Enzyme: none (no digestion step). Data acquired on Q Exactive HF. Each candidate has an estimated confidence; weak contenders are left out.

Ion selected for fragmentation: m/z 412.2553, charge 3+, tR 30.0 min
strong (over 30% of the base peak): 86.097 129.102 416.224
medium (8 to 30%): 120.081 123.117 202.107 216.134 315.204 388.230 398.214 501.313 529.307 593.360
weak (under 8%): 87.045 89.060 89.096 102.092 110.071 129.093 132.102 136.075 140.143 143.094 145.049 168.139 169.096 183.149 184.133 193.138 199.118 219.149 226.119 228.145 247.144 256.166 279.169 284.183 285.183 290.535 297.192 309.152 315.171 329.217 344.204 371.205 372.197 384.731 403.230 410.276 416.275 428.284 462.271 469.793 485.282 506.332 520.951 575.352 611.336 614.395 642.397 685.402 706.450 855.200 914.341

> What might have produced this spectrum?
RASTLLSKVFL (confidence 0.99)

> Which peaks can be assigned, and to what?
ion	m/z
y(1)	132.102
y(2)	279.169
y(4)	506.332
y(5)	593.360
y(6)	706.450
y(7) 2+	410.276
b(2)	228.145
b(4)	416.224
b(5)	529.307
b(6)	642.397
y(5)-H2O	575.352
b(4)-H2O	398.214
b(9)-H2O 2+	469.793
a(4)	388.230
a(5)	501.313
a(6)	614.395
internal SK	216.134
internal VF-CO	219.149
internal VF	247.144
internal SKV-H2O	297.192
internal SKV	315.204
internal LSK	329.217
internal LSKV	428.284
internal SKVF	462.271
immonium L/I	86.097
immonium F	120.081

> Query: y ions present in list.
y1, y2, y4, y5, y6 and y7.

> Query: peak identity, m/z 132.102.
The m/z 132.102 peak is y(1), meaning the last residue (L), charge 1+.

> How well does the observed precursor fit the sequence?
The theoretical m/z is 412.2554, which gives an error of -0.4 ppm.

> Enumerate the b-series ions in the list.
b2, b4, b5 and b6.